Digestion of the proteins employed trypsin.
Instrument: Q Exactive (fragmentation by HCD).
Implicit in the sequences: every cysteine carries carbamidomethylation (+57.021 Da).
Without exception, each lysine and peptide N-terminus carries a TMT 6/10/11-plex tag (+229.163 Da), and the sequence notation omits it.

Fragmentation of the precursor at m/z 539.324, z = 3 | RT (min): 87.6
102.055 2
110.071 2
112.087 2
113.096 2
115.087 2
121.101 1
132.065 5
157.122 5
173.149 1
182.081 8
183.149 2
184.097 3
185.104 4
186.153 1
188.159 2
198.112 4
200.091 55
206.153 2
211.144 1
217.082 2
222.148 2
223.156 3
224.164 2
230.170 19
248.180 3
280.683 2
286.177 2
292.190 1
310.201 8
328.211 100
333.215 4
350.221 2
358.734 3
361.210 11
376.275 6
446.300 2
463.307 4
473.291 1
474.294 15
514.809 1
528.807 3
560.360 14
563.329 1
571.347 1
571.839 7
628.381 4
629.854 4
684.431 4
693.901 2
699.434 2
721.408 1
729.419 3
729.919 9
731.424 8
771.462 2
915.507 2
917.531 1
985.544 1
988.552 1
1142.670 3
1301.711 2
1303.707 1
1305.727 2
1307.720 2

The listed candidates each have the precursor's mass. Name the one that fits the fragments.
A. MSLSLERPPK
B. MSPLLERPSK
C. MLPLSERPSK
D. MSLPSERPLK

Best fit: C

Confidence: high
Assigned peaks:
m/z 230.170: tag ion
m/z 474.294: b2
m/z 560.360: y3
m/z 361.210: b1
m/z 571.839: y8++
m/z 376.275: y1
m/z 463.307: y2
m/z 684.431: b4
m/z 628.381: y9++
m/z 333.215: a1
m/z 528.807: b7++
m/z 358.734: y4++
m/z 1142.670: y8
m/z 280.683: y3++
m/z 446.300: a2
m/z 102.055: imm. E
m/z 112.087: imm. R-NH3
m/z 350.221: y4-NH3++
m/z 915.507: y6-NH3
m/z 771.462: b5
m/z 699.434: y4-NH3
m/z 563.329: y8-NH3++
m/z 571.347: b3